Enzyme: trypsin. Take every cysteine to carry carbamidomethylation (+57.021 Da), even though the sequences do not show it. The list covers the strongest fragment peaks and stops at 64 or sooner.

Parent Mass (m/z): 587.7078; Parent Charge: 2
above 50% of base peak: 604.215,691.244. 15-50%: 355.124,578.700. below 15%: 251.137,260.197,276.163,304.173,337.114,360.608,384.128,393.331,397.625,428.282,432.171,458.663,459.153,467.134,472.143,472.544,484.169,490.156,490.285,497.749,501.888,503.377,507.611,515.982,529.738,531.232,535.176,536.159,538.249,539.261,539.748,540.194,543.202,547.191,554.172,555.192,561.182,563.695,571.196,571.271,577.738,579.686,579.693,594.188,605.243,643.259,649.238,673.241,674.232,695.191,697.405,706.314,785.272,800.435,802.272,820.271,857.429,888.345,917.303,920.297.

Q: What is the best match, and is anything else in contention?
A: [-17.0265]-QENESGY[+79.9663]ER
P(correct): 0.99
Runners-up: none

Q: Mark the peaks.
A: 691.244 y(5), 604.215 y(4), 355.124 b(3), 578.700 p-H2O++, 547.191 y(3), 571.196 b(5), 337.114 b(3)-H2O, 673.241 y(5)-H2O, 484.169 b(4), 459.153 y(7)-NH3++, 458.663 y(7)-H2O++, 467.134 b(4)-NH3, 554.172 b(5)-NH3, 802.272 y(6)-H2O, 543.202 a(5), 820.271 y(6), 917.303 y(7)-NH3

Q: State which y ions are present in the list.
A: y3, y4, y5 and y6.

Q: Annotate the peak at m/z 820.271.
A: The annotation at m/z 820.271 is y(6), which stands for the last 6 residues (ESGYER), charge 1+.

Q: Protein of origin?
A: Heterogeneous nuclear ribonucleoprotein U-like protein 1 (HNRNPUL1, Q9BUJ2), residues 118 to 126.